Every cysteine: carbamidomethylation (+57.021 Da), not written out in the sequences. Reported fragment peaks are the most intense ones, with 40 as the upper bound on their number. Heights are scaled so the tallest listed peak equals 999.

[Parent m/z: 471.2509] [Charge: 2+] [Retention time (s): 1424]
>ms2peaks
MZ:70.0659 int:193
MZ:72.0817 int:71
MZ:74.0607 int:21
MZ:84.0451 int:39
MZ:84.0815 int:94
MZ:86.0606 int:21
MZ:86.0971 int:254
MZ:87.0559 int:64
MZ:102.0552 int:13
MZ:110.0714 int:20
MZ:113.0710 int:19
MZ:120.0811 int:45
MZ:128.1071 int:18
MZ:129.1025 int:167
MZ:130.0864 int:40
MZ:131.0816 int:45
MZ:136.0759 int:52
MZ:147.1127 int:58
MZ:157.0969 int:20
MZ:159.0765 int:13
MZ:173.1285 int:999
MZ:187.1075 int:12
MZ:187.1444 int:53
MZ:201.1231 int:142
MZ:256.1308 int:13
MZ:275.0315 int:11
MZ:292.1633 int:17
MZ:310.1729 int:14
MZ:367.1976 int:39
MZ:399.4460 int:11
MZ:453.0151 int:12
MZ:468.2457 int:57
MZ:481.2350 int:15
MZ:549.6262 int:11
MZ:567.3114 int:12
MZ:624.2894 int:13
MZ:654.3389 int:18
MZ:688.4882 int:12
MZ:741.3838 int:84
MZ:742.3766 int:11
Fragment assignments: 147.11 [y1 +K], 310.17 [y2 +Y], 367.20 [y3 +G], 468.25 [y4 +T], 567.31 [y5 +V], 654.34 [y6 +S], 741.38 [y7 +S], 201.12 [b2 +SL], 129.10 [y1-H2O], 130.09 [y1-NH3], 292.16 [y2-H2O], 173.13 [a2], 131.08 [int(TG-CO)], 159.08 [int(TG)], 187.11 [int(SV)], 72.08 [Imm-V], 74.06 [Imm-T], 84.08 [Imm-K-NH3], 86.10 [Imm-L/I], 136.08 [Imm-Y]
Proposed peptides:
  SLSSVTGYK | 0.99
Mods: none
Theoretical neutral mass: 940.4866 Da
Explained intensity: 78%
Bonds covered: 7 of 8
Peptide ends: one end was not made by the enzyme
Residues the ladder does not order: S1-L2

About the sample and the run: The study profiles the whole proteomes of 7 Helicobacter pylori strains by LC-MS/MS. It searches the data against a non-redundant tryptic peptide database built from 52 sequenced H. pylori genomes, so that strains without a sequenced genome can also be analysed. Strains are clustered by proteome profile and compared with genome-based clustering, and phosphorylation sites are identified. Protease used: trypsin.